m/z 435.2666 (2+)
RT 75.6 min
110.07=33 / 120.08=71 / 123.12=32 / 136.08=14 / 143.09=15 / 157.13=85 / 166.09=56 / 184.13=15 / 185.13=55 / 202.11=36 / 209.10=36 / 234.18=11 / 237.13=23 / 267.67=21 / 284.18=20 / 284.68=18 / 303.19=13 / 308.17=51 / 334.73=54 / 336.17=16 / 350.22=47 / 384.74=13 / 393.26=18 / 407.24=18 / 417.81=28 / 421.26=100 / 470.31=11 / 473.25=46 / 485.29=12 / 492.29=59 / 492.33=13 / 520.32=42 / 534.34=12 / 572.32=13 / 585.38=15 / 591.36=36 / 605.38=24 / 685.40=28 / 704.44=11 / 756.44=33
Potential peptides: {"LAIVHAVF": "very strong"}
Modified residues: none
Elemental formula: C43H68N10O9
Calculated monoisotopic mass: 868.5171 Da
Precursor mass error: +1.8 ppm
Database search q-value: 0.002
Observed mass: 868.519 Da
Order not shown by the fragments: none
Fragment matches: 110.07 (imm H); 120.08 (imm F); 157.13 (a2); 166.09 (y1); 185.13 (b2); 267.67 (b5++); 303.19 (b6++); 308.17 (int(VHA)); 350.22 (int(IVH)); 407.24 (int(VHAV)); 421.26 (int(AIVH)); 473.25 (y4); 534.34 (b5); 572.32 (y5); 605.38 (b6); 685.40 (y6); 704.44 (b7); 756.44 (y7)

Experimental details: Taxonomy: Homo sapiens. Sample details: extract: HLA-I bound peptides (immunoprecipitation). Undigested sample; no protease applied. MS/MS on Orbitrap Fusion Lumos, fragmentation by HCD.